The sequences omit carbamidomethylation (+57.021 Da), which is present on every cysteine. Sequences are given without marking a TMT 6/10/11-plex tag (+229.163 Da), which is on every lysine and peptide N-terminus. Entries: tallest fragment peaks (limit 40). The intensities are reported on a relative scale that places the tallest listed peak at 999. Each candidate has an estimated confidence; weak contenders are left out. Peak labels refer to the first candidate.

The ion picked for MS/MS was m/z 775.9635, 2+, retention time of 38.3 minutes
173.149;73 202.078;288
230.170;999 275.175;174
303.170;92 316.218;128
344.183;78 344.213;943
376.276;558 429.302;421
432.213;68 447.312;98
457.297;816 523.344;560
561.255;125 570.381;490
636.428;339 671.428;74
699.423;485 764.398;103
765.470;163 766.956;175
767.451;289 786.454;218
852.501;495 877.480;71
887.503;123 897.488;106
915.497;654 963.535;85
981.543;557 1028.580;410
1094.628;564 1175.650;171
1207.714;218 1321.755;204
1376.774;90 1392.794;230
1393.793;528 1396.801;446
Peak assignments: [(376.276, "y1 +K"), (523.344, "y2 +F"), (636.428, "y3 +I"), (765.470, "y4 +E"), (852.501, "y5 +S"), (981.543, "y6 +E"), (1094.628, "y7 +I"), (1207.714, "y8 +I"), (344.213, "b1 +N"), (457.297, "b2 +I"), (570.381, "b3 +I"), (699.423, "b4 +E"), (786.454, "b5 +S"), (915.497, "b6 +E"), (1028.580, "b7 +I"), (1175.650, "b8 +F"), (963.535, "y6-H2O"), (897.488, "b6-H2O"), (316.218, "a1"), (429.302, "a2"), (671.428, "a4"), (887.503, "a6"), (766.956, "precursor-H2O++"), (767.451, "precursor-NH3++"), (230.170, "whole tag")]
Candidates:
  NIIESEIFK | 99%
Modifications: only the fixed ones
Monoisotopic mass: 1549.9121 Da
Precursor error: +0.2 ppm
Intensity explained: 79%
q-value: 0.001
Measured neutral mass: 1549.912 Da
Order not fixed by the main ion series: none

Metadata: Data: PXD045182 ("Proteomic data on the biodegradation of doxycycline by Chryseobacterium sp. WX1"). The biological material was derived from Chryseobacterium sp. P567. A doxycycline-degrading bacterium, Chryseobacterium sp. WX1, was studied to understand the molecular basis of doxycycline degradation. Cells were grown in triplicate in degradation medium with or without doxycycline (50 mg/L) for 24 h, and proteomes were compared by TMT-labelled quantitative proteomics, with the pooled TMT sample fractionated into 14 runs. Recorded for this sample: strain: WX1; material: cells; time: 24 h; medium: doxycycline degradation medium. Digested with trypsin. Instrument: Orbitrap Exploris 480, HCD.